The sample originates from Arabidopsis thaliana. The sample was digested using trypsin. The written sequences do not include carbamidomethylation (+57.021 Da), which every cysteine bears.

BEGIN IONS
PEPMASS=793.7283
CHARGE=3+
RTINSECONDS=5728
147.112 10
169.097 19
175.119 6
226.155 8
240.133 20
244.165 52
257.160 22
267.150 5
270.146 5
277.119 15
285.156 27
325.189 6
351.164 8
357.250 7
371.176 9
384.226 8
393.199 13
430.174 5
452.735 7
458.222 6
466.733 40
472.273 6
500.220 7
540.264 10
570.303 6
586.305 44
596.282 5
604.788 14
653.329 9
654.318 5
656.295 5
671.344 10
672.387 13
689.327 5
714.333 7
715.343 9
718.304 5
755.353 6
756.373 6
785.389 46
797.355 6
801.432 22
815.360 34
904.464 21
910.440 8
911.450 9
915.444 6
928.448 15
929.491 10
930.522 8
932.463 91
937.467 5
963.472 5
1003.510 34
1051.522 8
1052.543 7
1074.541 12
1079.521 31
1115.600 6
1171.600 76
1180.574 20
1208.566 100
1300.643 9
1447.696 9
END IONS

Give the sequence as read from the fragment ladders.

The precursor is at m/z 793.7283, its charge is 3+, and its neutral mass is 2378.163 Da.

y ions: C-terminus first, starting mass water plus a proton (19.018):
y1 147.112: +128.094 = K
y2 244.165: +97.053 = P
y3 357.250: +113.085 = L/I
y4 472.273: +115.023 = D
y6 672.387: +200.114 = tentatively L/I + S, or T + V, order unknown
y7 801.432: +129.045 = E
y9 1003.510: +202.078 = tentatively A + M, or D + S, or T + T, order unknown
y10 1074.541: +71.031 = A
y11 1171.600: +97.059 = P
y12 1300.643: +129.043 = E
Step from the last y ion to MH+: 1078.53 = a gap of unknown composition

For the b series, read from the N-terminus and start from a proton (1.007):
b 570.303: +569.296 = a gap of unknown composition
b 671.344: +101.041 = T
b 785.389: +114.045 = N
b 932.463: +147.074 = F
b 1079.521: +147.058 = F
b 1208.566: +129.045 = E
b 1447.696: +239.130 = a gap of unknown composition

b 1447.696 plus y 1003.510 differs from the neutral mass plus two protons by 71.03 = A
b 1447.696 plus y 801.432 differs from the neutral mass plus two protons by 131.05 = M

What the steps support is <569.296>TNFFEPAAME<200.114>DLPK; they leave the rest open. Any L could be I.

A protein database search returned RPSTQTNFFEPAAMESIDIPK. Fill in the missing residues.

- RPSTQ: calculated 569.292, observed 569.296
- SI: calculated 200.116, observed 200.114
Whole peptide: calculated 2378.158 Da, measured 2378.163.

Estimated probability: 0.99
Fragment matches: 1208.566 is b10, 932.463 is b8, 1171.600 is y11, 244.165 is y2, 785.389 is b7, 586.305 is y11++, 466.733 is b8++, 1003.510 is y9, 1079.521 is b9, 801.432 is y7, 904.464 is a8, 1180.574 is a10, 240.133 is internal-PAA, 169.097 is internal-PA, 277.119 is internal-FE, 604.788 is b10++, 672.387 is y6, 393.199 is b7++, 1074.541 is y10, 671.344 is b6, 540.264 is b9++, 147.112 is y1, 1447.696 is b13, 653.329 is b6-H2O, 371.176 is internal-PAAM, 1300.643 is y12, 715.343 is b13-H2O++, 226.155 is y2-H2O, 357.250 is y3, 500.220 is internal-PAAME, 570.303 is b5, 915.444 is b8-NH3, 458.222 is b8-NH3++, 472.273 is y4, 654.318 is b6-NH3, 596.282 is b10-NH3++